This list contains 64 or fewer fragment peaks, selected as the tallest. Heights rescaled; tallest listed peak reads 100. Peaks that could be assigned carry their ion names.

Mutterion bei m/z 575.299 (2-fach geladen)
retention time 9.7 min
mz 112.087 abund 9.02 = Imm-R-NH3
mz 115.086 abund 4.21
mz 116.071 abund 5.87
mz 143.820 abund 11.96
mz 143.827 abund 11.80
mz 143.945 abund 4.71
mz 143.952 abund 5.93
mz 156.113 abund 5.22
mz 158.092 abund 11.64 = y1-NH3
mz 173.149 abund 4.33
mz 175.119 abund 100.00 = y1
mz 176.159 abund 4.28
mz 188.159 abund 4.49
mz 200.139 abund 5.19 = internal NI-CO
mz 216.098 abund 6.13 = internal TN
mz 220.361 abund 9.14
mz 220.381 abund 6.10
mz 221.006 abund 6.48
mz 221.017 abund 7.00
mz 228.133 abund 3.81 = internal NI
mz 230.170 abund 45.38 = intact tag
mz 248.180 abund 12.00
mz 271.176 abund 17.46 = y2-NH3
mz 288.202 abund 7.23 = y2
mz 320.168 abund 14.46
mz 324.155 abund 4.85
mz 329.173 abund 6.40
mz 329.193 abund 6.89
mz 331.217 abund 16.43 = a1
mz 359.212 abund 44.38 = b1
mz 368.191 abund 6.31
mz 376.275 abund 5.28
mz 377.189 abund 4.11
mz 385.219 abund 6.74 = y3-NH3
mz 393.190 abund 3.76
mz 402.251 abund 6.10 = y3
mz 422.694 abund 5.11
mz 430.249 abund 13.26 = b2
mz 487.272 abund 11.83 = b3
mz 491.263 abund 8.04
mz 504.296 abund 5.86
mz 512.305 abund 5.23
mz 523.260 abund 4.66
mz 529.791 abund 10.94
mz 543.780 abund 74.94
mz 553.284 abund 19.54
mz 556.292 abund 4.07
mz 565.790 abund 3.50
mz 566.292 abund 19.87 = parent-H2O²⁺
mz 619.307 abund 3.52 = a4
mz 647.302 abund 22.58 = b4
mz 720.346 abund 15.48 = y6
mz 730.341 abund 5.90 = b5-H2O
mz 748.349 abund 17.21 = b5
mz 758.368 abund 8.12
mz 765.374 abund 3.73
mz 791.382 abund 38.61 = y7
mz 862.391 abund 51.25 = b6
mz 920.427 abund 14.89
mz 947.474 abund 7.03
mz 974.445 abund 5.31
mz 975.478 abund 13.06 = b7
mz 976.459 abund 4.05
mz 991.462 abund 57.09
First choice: (tmt)-EAGC(cam)TNIR (firm, 99%)
Modifications: a TMT 6/10/11-plex tag on the N-terminus and carbamidomethylation on C4
Molecular formula: C43[13C]4H81N14[15N]O16S
Calculated monoisotopic mass: 1148.5811 Da
Intensity explained: 55%
Source protein: Uracil phosphoribosyltransferase (upp, A0A6P1ZEZ9)
Taxon: Oceanidesulfovibrio marinus
Neutral mass: 1148.583 Da

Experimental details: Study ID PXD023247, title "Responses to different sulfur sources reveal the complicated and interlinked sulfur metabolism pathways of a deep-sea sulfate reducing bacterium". Source species: Oceanidesulfovibrio marinus. Experimental condition: run type: fraction series; strain: CS1; material: cells. Proteolysis: trypsin. The mass spectrometer used was Q Exactive Plus, with HCD as the fragmentation method.